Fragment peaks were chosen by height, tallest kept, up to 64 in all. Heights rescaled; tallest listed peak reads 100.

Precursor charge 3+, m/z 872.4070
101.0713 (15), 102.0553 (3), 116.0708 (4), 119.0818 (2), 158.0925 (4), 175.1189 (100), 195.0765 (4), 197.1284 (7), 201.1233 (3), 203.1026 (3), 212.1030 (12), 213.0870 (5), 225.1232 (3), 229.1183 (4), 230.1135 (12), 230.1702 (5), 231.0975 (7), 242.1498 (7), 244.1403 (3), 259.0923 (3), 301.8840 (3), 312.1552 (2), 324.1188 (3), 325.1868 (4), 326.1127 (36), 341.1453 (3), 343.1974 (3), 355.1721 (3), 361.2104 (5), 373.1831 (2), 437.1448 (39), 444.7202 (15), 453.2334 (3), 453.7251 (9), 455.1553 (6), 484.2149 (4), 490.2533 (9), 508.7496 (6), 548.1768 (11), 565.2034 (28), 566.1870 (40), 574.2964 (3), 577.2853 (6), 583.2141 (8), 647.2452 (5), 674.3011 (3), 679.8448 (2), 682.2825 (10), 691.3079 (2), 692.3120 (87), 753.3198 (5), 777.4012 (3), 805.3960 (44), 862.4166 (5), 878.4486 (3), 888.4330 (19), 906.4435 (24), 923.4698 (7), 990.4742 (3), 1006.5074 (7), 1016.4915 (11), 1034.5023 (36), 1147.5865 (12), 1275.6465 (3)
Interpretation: [TMT6plex]-MESDLTQLQTEVEEAVQEC[Trioxidation]R - good
Modifications: a TMT 6/10/11-plex tag on the N-terminus and trioxidation on C19; Elemental formula: C102[13C]4H176N27[15N]O44S2; Theoretical neutral mass: 2614.1941 Da; Mass error: +1.9 ppm; From protein: Myosin-6 (Myh6, Q02566); Residues the ladder does not order: T10-E14
What each peak is: 101.0713 = imm(Q), 102.0553 = imm(E), 158.0925 = y1-NH3, 175.1189 = y1, 201.1233 = DL-CO internal, 203.1026 = TE-CO internal, 212.1030 = TQ-H2O internal, 213.0870 = TE-H2O internal, 229.1183 = DL internal, 230.1135 = TQ internal, 230.1702 = cleaved tag, 231.0975 = TE internal, 242.1498 = QL internal, 259.0923 = EE internal, 325.1868 = LTQ-H2O internal, 326.1127 = y2, 343.1974 = LTQ internal, 361.2104 = b1, 437.1448 = y3-H2O, 455.1553 = y3, 490.2533 = b2, 565.2034 = y4-H2O, 566.1870 = y4-NH3, 577.2853 = b3, 583.2141 = y4, 674.3011 = b4-H2O, 682.2825 = y5, 692.3120 = b4, 753.3198 = y6, 777.4012 = a5, 805.3960 = b5, 878.4486 = a6, 888.4330 = b6-H2O, 906.4435 = b6, 1006.5074 = a7, 1016.4915 = b7-H2O, 1034.5023 = b7, 1147.5865 = b8, 1275.6465 = b9

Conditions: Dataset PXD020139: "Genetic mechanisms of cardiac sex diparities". Sample origin: Mus musculus. Hearts lysed with or without subcellular fractionation, reduced (TCEP), alkylated (CAM), methanol/chloroform precipitated, trypsin digested, TMT 10-plex labelled (adult) or label-free (e9.5), StageTip or high-pH reversed-phase fractionated into 10 fractions, LC-MS/MS on Q Exactive HF. The proteins had been digested by trypsin. Recorded with HCD fragmentation (instrument: Q Exactive HF).